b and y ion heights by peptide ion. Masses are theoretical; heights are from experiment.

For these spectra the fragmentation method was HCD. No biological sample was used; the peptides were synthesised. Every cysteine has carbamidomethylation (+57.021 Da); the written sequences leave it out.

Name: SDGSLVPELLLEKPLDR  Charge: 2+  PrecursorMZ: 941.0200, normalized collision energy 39
175.119|44 [y1] / 203.066|15 [b2] / 260.088|19 [b3] / 347.120|17 [b4] / 460.204|12 [b5]
500.283|35 [y4] / 628.378|39 [y5] / 757.420|15 [y6] / 870.504|19 [y7] / 983.588|13 [y8]
1096.672|18 [y9] / 1225.715|5 [y10] / 1322.768|100 [y11] / 1421.836|7 [y12]

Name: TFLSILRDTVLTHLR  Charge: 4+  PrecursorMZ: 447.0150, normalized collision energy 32
175.119|8 [y1] / 176.108|4 [y4+++] / 213.135|4 [y3++] / 249.123|12 [b2] / 263.658|7 [y4++]
288.203|5 [y2] / 320.200|4 [y5++] / 425.262|11 [y3] / 446.273|15 [y11+++] / 475.284|11 [y12+++]
512.979|9 [y13+++] / 526.310|31 [y4] / 555.823|5 [y9++] / 612.365|20 [y10++] / 639.394|22 [y5]
668.907|34 [y11++] / 712.423|100 [y12++] / 768.965|8 [y13++] / 954.537|3 [y8]

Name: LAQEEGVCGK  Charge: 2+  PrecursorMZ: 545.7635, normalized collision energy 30
147.113|44 [y1] / 185.128|84 [b2] / 204.134|58 [y2] / 313.187|29 [b3] / 364.165|94 [y3]
520.255|80 [y5] / 649.297|67 [y6] / 778.340|100 [y7] / 906.399|59 [y8] / 977.436|52 [y9]

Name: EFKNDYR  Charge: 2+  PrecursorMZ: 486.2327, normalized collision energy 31
175.119|19 [y1] / 277.118|2 [b2] / 338.182|100 [y2] / 348.177|13 [y5++] / 421.711|12 [y6++]
453.209|11 [y3] / 567.252|45 [y4] / 634.283|6 [b5] / 695.347|25 [y5]

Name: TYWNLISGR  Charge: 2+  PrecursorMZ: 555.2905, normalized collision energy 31
175.119|3 [y1] / 232.140|5 [y2] / 265.118|18 [b2] / 319.172|21 [y3] / 423.235|3 [y7++]
432.257|33 [y4] / 451.198|3 [b3] / 504.767|1 [y8++] / 545.341|23 [y5] / 565.241|3 [b4]
659.383|51 [y6] / 678.325|3 [b5] / 845.463|100 [y7] / 1008.526|2 [y8]

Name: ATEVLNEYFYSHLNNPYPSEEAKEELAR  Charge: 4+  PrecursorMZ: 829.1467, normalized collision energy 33
173.092|20 [b2] / 175.119|17 [y1] / 246.156|3 [y2] / 302.135|34 [b3] / 359.240|5 [y3]
373.214|14 [y6++] / 401.203|21 [b4] / 408.732|4 [y7++] / 473.254|3 [y8++] / 488.283|9 [y4]
514.287|3 [b5] / 581.291|4 [y10++] / 617.325|16 [y5] / 629.817|58 [y11++] / 666.329|4 [y17+++]
711.349|8 [y12++] / 745.420|11 [y6] / 759.875|13 [y13++] / 798.717|3 [y20+++] / 816.457|14 [y7]
816.897|5 [y14++] / 853.071|6 [y21+++] / 898.418|4 [b15++] / 930.460|8 [y16++] / 945.500|12 [y8]
998.990|8 [y17++] / 1042.506|8 [y18++] / 1074.543|9 [y9] / 1124.037|6 [y19++] / 1161.575|12 [y10]
1258.627|100 [y11] / 1279.103|4 [y21++] / 1518.743|11 [y13]